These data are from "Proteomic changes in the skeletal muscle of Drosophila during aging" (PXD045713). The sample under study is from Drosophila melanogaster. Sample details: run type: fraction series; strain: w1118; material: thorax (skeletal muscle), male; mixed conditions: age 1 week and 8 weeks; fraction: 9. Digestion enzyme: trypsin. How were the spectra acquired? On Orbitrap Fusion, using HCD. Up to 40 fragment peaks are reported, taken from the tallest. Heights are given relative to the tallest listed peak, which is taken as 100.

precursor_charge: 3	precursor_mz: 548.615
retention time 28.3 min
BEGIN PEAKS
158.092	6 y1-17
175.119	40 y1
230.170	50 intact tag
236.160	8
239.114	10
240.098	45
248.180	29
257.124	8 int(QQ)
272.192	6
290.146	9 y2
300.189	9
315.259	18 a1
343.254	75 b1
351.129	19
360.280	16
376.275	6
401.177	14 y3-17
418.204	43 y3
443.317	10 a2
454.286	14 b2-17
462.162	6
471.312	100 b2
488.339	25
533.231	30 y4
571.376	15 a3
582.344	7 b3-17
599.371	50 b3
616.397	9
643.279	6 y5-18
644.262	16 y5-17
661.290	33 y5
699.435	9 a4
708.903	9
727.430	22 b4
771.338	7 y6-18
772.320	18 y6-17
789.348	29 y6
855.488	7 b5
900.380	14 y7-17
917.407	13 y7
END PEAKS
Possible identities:
1) [TMT6plex]-LQQQQQQDQDR (secure, 99%)
Molecular formula: C63[13C]4H111N22[15N]O25; Calculated monoisotopic mass: 1642.8226 Da; Protein: IP13321p (Dmel\CG15784, Q9W4C1); Residues: 7-17; Measured neutral mass: 1642.823 Da